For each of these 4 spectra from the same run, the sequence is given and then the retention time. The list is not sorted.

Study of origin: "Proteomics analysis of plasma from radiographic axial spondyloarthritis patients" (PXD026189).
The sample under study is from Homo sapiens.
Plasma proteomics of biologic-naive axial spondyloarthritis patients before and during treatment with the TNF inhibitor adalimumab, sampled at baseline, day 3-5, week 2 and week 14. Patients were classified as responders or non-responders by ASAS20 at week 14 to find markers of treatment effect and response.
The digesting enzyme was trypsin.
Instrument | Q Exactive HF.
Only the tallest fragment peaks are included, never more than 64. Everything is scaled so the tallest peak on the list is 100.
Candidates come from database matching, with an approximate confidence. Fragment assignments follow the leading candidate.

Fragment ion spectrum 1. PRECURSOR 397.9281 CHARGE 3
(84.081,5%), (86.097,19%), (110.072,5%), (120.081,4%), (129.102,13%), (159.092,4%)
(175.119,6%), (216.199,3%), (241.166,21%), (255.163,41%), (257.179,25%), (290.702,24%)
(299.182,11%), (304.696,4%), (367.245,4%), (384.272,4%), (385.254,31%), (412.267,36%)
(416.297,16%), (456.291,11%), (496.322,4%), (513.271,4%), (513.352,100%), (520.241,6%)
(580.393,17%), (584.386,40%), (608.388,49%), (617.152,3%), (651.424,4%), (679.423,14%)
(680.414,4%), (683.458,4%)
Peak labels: 416.297 = y3 | 513.352 = y4 | 257.179 = y4^2+ | 584.386 = y5 | 683.458 = y6 | 299.182 = b3 | 412.267 = b4 | 255.163 = b5^2+ | 608.388 = b6 | 304.696 = b6^2+ | 679.423 = b7 | 129.102 = y1-H2O | 496.322 = y4-NH3 | 384.272 = a4 | 580.393 = a6 | 651.424 = a7 | 367.245 = int RLP | 84.081 = imm. K-NH3 | 86.097 = imm. L/I
Shortlist:
1. AARLPVAPLRK | 0.99
Retention time: 22.4 min

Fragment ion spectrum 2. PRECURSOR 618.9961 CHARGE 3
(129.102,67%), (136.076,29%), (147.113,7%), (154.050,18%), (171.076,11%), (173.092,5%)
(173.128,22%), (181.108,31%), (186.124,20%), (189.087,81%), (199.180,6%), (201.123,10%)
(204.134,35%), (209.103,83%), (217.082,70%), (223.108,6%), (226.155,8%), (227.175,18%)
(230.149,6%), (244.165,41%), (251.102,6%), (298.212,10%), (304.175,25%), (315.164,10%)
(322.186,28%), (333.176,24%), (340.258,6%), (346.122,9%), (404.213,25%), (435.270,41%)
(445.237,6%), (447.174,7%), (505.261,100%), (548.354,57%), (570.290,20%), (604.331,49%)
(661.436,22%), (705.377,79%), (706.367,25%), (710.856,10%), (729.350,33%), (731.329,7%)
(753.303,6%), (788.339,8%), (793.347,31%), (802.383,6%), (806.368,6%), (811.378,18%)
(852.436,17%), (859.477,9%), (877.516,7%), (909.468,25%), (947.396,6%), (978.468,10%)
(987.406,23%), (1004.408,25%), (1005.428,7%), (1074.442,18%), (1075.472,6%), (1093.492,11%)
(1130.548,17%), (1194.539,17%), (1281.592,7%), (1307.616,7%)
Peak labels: 147.113 = y1 | 244.165 = y2 | 445.237 = y5 | 793.347 = y8 | 978.468 = y10 | 1093.492 = y11 | 1194.539 = y12 | 1307.616 = y13 | 710.856 = y14^2+ | 209.103 = b2 | 322.186 = b3 | 435.270 = b4 | 548.354 = b5 | 661.436 = b6 | 877.516 = b8 | 129.102 = y1-H2O | 226.155 = y2-H2O | 729.350 = y8-CH4SO | 1075.472 = y11-H2O | 1130.548 = y12-CH4SO | 304.175 = b3-H2O | 181.108 = a2 | 298.212 = int AII | 340.258 = int IIL
Shortlist:
1. HAIILLTDGKSNM[Oxidation]GGSPK | 0.99
Probable co-eluting peptide: SEETKENEGFTVTAEGK, charge 3, m/z 619.29; its peaks: 204.134 = y2 | 217.082 = b2 | 333.176 = y3 | 346.122 = b3 | 404.213 = y4 | 447.174 = b4 | 505.261 = y5 | 604.331 = y6 | 705.377 = y7 | 909.468 = y9 | 947.396 = b8 | 1004.408 = b9 | 1281.592 = y12
Retention time: 27.8 min

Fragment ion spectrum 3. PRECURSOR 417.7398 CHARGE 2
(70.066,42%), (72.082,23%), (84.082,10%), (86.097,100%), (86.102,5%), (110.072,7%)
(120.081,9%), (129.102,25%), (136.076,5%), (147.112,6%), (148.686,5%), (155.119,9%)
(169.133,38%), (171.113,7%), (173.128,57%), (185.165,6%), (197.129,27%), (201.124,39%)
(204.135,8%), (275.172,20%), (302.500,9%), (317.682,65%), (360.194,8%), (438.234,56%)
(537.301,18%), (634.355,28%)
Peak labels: 147.112 = y1 | 204.135 = y2 | 275.172 = y3 | 438.234 = y4 | 537.301 = y5 | 634.355 = y6 | 317.682 = y6^2+ | 201.124 = b2 | 129.102 = y1-H2O | 173.128 = a2 | 169.133 = int PV-CO | 197.129 = int PV | 360.194 = int PVY | 70.066 = imm. P | 72.082 = imm. V | 84.082 = imm. K-NH3 | 86.097 = imm. L/I | 136.076 = imm. Y
Shortlist:
1. LSPVYAGK | 0.99
Retention time: 24.5 min

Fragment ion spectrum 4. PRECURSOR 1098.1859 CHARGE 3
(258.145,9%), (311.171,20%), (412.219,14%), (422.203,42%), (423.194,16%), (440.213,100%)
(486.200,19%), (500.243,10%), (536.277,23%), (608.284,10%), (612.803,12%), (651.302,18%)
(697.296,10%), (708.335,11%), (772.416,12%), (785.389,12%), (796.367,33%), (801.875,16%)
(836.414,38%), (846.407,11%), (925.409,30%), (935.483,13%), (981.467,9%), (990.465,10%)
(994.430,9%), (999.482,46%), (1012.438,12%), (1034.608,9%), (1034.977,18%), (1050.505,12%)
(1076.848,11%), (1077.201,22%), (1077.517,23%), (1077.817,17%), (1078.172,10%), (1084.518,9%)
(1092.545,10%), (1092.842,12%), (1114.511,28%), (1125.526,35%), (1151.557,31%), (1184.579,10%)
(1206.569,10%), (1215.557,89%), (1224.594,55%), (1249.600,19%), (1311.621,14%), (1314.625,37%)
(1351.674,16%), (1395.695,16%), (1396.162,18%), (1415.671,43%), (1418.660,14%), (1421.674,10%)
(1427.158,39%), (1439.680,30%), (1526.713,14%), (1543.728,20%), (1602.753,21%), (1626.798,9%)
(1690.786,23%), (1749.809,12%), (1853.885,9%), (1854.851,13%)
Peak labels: 423.194 = y3 | 536.277 = y4 | 651.302 = y5 | 836.414 = y7 | 999.482 = y8 | 500.243 = y8^2+ | 1114.511 = y9 | 1215.557 = y10 | 608.284 = y10^2+ | 1314.625 = y11 | 1415.671 = y12 | 708.335 = y12^2+ | 1543.728 = y13 | 1690.786 = y14 | 1853.885 = y15 | 1034.977 = y17^2+ | 1084.518 = y18^2+ | 1184.579 = y20^2+ | 1427.158 = y24^2+ | 311.171 = b3 | 440.213 = b4 | 697.296 = b6 | 796.367 = b7 | 925.409 = b8 | 1012.438 = b9 | 1125.526 = b10 | 1224.594 = b11 | 612.803 = b11^2+ | 1311.621 = b12 | 1439.680 = b13 | 1602.753 = b14 | 801.875 = b14^2+ | 1749.809 = b15 | 258.145 = y2-H2O | 772.416 = y7-CH4SO | 935.483 = y8-CH4SO | 981.467 = y8-H2O | 1050.505 = y9-CH4SO | 1151.557 = y10-CH4SO | 1351.674 = y12-CH4SO | 1526.713 = y13-NH3 | 1626.798 = y14-CH4SO | 1418.660 = y24-NH3^2+ | 422.203 = b4-H2O | 994.430 = b9-H2O | 1206.569 = b11-H2O | 1421.674 = b13-H2O | 412.219 = a4 | 1076.848 = precursor-CH4SO^3+ | 486.200 = int EPC[Carbamidomethyl]V
Shortlist:
1. [Gln->pyro-Glu]-QAKEPC[Carbamidomethyl]VESLVSQYFQTVTDYGKDLM[Oxidation]EK | 0.99
Retention time: 86.9 min